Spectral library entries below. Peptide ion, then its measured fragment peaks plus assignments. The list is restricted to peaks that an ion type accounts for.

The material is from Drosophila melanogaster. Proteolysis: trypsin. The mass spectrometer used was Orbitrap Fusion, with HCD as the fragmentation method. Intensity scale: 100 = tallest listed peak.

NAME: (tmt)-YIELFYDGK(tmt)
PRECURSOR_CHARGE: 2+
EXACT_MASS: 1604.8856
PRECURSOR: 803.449
[230.170, 100%] (intact tag)
[433.296, 64%] (y2+)
[635.358, 50%] (b3+)
[393.232, 44%] (b1+)
[748.442, 30%] (b4+)
[376.274, 25%] (y1+)
[858.454, 23%] (y5+)
[506.316, 22%] (b2+)
[365.237, 22%] (a1+)
[711.386, 20%] (y4+)
[895.511, 17%] (b5+)
[1173.599, 16%] (b7+)
[548.323, 15%] (y3+)
[971.537, 15%] (y6+)
[1100.580, 14%] (y7+)
[1213.663, 10%] (y8+)
[478.321, 9%] (a2+)
[607.363, 7%] (a3+)
[136.075, 7%] (immonium Y)
[720.449, 7%] (a4+)
[120.081, 6%] (immonium F)
[867.516, 5%] (a5+)
[243.133, 4%] (internal-IE)
[1058.572, 4%] (b6+)
How sure: 99%

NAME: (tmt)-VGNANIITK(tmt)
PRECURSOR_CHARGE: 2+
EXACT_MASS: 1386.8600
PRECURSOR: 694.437
[230.170, 100%] (intact tag)
[685.382, 31%] (b5+)
[376.275, 26%] (y1+)
[477.322, 26%] (y2+)
[329.238, 25%] (b1+)
[798.466, 24%] (b6+)
[590.406, 22%] (y3+)
[301.243, 21%] (a1+)
[1059.634, 20%] (y8+)
[685.923, 19%] (p-NH3++)
[911.550, 17%] (b7+)
[500.302, 13%] (b3+)
[770.471, 10%] (a6+)
[817.532, 9%] (y5+)
[571.339, 9%] (b4+)
[243.108, 8%] (internal-GNA)
[703.490, 8%] (y4+)
[386.259, 8%] (b2+)
[888.570, 6%] (y6+)
[1012.597, 6%] (b8+)
How sure: 99%